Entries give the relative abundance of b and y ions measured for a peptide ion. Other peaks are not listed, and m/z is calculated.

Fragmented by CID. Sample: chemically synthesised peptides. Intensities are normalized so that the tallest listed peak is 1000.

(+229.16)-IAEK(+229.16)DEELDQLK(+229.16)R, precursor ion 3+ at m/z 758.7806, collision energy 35
> 343.254 (70) = b1
> 387.263 (684) = y4^2
> 414.291 (88) = b2
> 444.777 (35) = y5^2
> 450.800 (35) = b4^2
> 501.319 (228) = y6^2
> 508.313 (438) = b5^2
> 532.377 (18) = y2
> 543.334 (105) = b3
> 565.840 (298) = y7^2
> 572.834 (88) = b6^2
> 630.361 (1000) = y8^2
> 637.356 (140) = b7^2
> 645.461 (53) = y3
> 687.875 (53) = y9^2
> 693.898 (88) = b8^2
> 751.411 (246) = b9^2
> 773.519 (228) = y4
> 815.440 (35) = b10^2
> 866.504 (246) = y10^2
> 871.982 (18) = b11^2
> 888.546 (70) = y5
> 900.592 (35) = b4
> 931.025 (88) = y11^2
> 1001.630 (70) = y6
> 1015.619 (456) = b5
> 1050.611 (386) = b12^2
> 1130.673 (35) = y7
> 1144.661 (88) = b6
> 1259.716 (105) = y8
> 1273.704 (105) = b7
> 1501.815 (281) = b9

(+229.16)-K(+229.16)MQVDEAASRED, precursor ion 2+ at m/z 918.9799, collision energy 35
> 419.188 (11) = y3
> 506.221 (33) = y4
> 560.249 (22) = y10^2
> 577.258 (33) = y5
> 587.428 (196) = b1
> 595.336 (76) = b6^2
> 630.855 (98) = b7^2
> 648.295 (196) = y6
> 666.373 (109) = b8^2
> 709.889 (76) = b9^2
> 718.469 (87) = b2
> 777.337 (815) = y7
> 787.940 (272) = b10^2
> 846.527 (120) = b3
> 852.461 (620) = b11^2
> 892.364 (87) = y8
> 945.596 (87) = b4
> 991.433 (43) = y9
> 1060.623 (1000) = b5
> 1119.491 (22) = y10
> 1189.665 (174) = b6
> 1250.532 (152) = y11
> 1260.702 (43) = b7
> 1331.739 (54) = b8
> 1418.771 (22) = b9

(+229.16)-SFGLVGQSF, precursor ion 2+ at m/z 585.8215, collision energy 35
> 253.118 (404) = y2
> 317.202 (21) = b1
> 381.177 (21) = y3
> 438.198 (362) = y4
> 464.271 (43) = b2
> 521.292 (85) = b3
> 537.267 (319) = y5
> 634.376 (404) = b4
> 707.372 (21) = y7
> 733.445 (1000) = b5
> 790.466 (106) = b6
> 854.441 (21) = y8
> 918.525 (830) = b7
> 1005.557 (64) = b8

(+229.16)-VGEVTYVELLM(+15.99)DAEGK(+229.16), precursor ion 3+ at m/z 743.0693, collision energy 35
> 317.192 (10) = y4^2
> 329.239 (20) = b1
> 374.706 (20) = y5^2
> 376.276 (480) = y1
> 386.260 (30) = b2
> 433.297 (1000) = y2
> 448.223 (60) = y6^2
> 504.765 (60) = y7^2
> 515.303 (40) = b3
> 561.307 (60) = y8^2
> 562.340 (490) = y3
> 614.371 (140) = b4
> 625.829 (70) = y9^2
> 633.377 (270) = y4
> 675.363 (60) = y10^2
> 715.419 (350) = b5
> 748.404 (50) = y5
> 756.894 (10) = y11^2
> 856.953 (120) = y13^2
> 878.482 (200) = b6
> 895.439 (170) = y6
> 977.551 (260) = b7
> 1008.523 (40) = y7
> 1106.593 (200) = b8
> 1121.607 (20) = y8
> 1219.677 (160) = b9
> 1250.650 (20) = y9
> 1332.761 (150) = b10
> 1479.797 (20) = b11

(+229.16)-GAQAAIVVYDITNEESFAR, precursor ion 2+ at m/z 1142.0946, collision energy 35
> 358.229 (50) = b2
> 393.224 (10) = y3
> 480.257 (80) = y4
> 486.287 (310) = b3
> 557.324 (320) = b4
> 591.275 (20) = y10^2
> 609.299 (130) = y5
> 628.362 (630) = b5
> 738.342 (40) = y6
> 741.446 (700) = b6
> 840.514 (610) = b7
> 852.385 (40) = y7
> 939.582 (560) = b8
> 953.432 (180) = y8
> 963.484 (30) = y17^2
> 1066.516 (1000) = y9
> 1102.646 (220) = b9
> 1181.543 (250) = y10
> 1217.673 (630) = b10
> 1330.757 (120) = b11
> 1344.607 (640) = y11
> 1431.804 (60) = b12
> 1443.675 (640) = y12
> 1542.743 (740) = y13
> 1545.847 (60) = b13
> 1655.828 (390) = y14
> 1674.890 (70) = b14
> 1726.865 (230) = y15
> 1797.902 (150) = y16
> 1803.933 (140) = b15
> 1890.965 (30) = b16
> 1925.960 (60) = y17
> 1996.997 (10) = y18

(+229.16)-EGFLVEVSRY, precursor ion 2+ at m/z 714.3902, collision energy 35
> 359.213 (222) = b1
> 416.234 (74) = b2
> 425.214 (37) = y3
> 524.283 (519) = y4
> 535.287 (111) = y9^2
> 563.303 (259) = b3
> 623.853 (889) = b9^2
> 653.325 (148) = y5
> 676.387 (481) = b4
> 752.394 (185) = y6
> 775.455 (444) = b5
> 865.478 (185) = y7
> 904.498 (1000) = b6
> 1003.566 (296) = b7
> 1012.546 (74) = y8
> 1069.568 (481) = y9
> 1090.598 (148) = b8

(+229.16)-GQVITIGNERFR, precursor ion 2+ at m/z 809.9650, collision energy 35
> 287.192 (45) = b1
> 322.187 (106) = y2
> 415.250 (182) = b2
> 446.243 (30) = y7^2
> 478.288 (197) = y3
> 514.319 (303) = b3
> 553.309 (15) = y9^2
> 602.844 (30) = y10^2
> 607.331 (30) = y4
> 627.403 (424) = b4
> 649.375 (273) = b10^2
> 666.873 (30) = y11^2
> 721.374 (91) = y5
> 722.909 (167) = b11^2
> 728.450 (258) = b5
> 778.395 (1000) = y6
> 841.534 (212) = b6
> 891.480 (76) = y7
> 898.556 (45) = b7
> 992.527 (121) = y8
> 1012.599 (91) = b8
> 1105.611 (91) = y9
> 1141.641 (333) = b9
> 1204.680 (45) = y10
> 1297.743 (76) = b10
> 1444.811 (136) = b11

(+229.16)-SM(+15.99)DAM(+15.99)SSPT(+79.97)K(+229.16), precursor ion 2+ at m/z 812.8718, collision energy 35
> 317.202 (40) = b1
> 376.276 (1000) = y1
> 464.238 (70) = b2
> 488.225 (70) = y6^2
> 523.743 (10) = y7^2
> 557.290 (120) = y2
> 579.265 (830) = b3
> 581.257 (20) = y8^2
> 650.302 (220) = b4
> 654.343 (380) = y3
> 741.375 (300) = y4
> 797.337 (150) = b5
> 828.407 (30) = y5
> 884.369 (230) = b6
> 971.401 (580) = b7
> 975.442 (80) = y6
> 1046.479 (460) = y7
> 1068.454 (110) = b8
> 1161.506 (20) = y8
> 1249.468 (40) = b9
> 1308.541 (30) = y9

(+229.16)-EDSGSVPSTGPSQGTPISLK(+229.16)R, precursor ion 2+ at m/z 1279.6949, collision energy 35
> 359.213 (10) = b1
> 474.240 (280) = b2
> 532.377 (30) = y2
> 561.272 (50) = b3
> 618.293 (80) = b4
> 645.461 (20) = y3
> 705.325 (370) = b5
> 732.493 (120) = y4
> 735.435 (30) = y12^2
> 785.959 (270) = y13^2
> 804.394 (570) = b6
> 878.002 (320) = y15^2
> 901.446 (50) = b7
> 927.536 (50) = y16^2
> 942.630 (250) = y6
> 971.052 (20) = y17^2
> 988.478 (70) = b8
> 999.563 (60) = y18^2
> 1043.677 (830) = y7
> 1089.526 (80) = b9
> 1100.699 (330) = y8
> 1146.548 (80) = b10
> 1192.639 (160) = b20^2
> 1228.757 (50) = y9
> 1243.600 (20) = b11
> 1315.790 (30) = y10
> 1330.632 (20) = b12
> 1412.842 (150) = y11
> 1458.691 (60) = b13
> 1469.864 (280) = y12
> 1515.712 (50) = b14
> 1570.911 (100) = y13
> 1616.760 (100) = b15
> 1657.943 (60) = y14
> 1754.996 (1000) = y15
> 1826.897 (40) = b17
> 1854.065 (50) = y16
> 1941.097 (20) = y17
> 1998.118 (30) = y18

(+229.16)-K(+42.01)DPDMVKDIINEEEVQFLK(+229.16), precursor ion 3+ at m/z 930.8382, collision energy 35
> 364.195 (20) = b4^2
> 376.276 (710) = y1
> 400.276 (60) = b1
> 429.715 (20) = b5^2
> 432.281 (10) = y5^2
> 479.249 (20) = b6^2
> 489.360 (410) = y2
> 496.803 (40) = y6^2
> 515.303 (60) = b2
> 543.297 (90) = b7^2
> 561.324 (70) = y7^2
> 600.810 (50) = b8^2
> 612.355 (50) = b3
> 625.845 (30) = y8^2
> 636.428 (670) = y3
> 657.352 (260) = b9^2
> 682.867 (10) = y9^2
> 713.894 (130) = b10^2
> 727.382 (100) = b4
> 739.409 (40) = y10^2
> 764.487 (730) = y4
> 770.916 (120) = b11^2
> 795.951 (120) = y11^2
> 835.437 (150) = b12^2
> 853.464 (140) = y12^2
> 858.423 (100) = b5
> 863.555 (410) = y5
> 899.958 (1000) = b13^2
> 917.512 (90) = y13^2
> 957.491 (80) = b6
> 964.480 (370) = b14^2
> 967.046 (50) = y14^2
> 992.598 (270) = y6
> 1014.014 (290) = b15^2
> 1032.566 (150) = y15^2
> 1078.043 (570) = b16^2
> 1085.586 (160) = b7
> 1090.080 (70) = y16^2
> 1121.640 (180) = y7
> 1138.606 (70) = y17^2
> 1151.577 (540) = b17^2
> 1196.119 (60) = y18^2
> 1200.613 (160) = b8
> 1208.119 (290) = b18^2
> 1250.683 (130) = y8
> 1313.697 (80) = b9
> 1364.726 (190) = y9
> 1426.781 (110) = b10
> 1477.810 (60) = y10
> 1540.824 (20) = b11
> 1590.894 (20) = y11
> 1705.921 (110) = y12